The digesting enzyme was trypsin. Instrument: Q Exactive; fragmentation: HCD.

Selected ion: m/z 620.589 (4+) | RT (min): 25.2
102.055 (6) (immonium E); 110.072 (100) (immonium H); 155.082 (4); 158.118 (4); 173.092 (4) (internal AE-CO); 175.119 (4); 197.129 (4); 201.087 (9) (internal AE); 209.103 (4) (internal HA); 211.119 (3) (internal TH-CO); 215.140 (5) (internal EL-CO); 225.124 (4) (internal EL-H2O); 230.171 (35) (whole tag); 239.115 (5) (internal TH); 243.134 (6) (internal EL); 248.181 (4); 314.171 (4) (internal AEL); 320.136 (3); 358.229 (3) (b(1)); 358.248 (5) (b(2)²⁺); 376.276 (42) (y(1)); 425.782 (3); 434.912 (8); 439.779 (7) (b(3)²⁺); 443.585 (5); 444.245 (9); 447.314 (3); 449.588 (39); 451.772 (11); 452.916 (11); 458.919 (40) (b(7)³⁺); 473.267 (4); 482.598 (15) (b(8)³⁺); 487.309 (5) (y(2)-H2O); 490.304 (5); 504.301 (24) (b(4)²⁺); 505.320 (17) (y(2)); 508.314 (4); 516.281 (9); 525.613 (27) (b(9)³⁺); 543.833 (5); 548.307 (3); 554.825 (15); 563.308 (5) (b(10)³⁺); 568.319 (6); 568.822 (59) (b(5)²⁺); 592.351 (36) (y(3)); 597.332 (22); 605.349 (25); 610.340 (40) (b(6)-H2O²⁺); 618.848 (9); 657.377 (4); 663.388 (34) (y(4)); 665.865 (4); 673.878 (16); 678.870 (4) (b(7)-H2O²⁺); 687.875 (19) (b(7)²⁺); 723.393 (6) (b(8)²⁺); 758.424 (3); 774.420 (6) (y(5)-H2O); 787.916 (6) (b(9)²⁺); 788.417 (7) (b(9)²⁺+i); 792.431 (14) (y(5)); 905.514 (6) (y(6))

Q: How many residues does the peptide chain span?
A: 15 amino acid residues.

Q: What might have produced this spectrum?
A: (+229.16)-QK(+229.16)YEETHAELEASQ(+0.98)K(+229.16) (99%)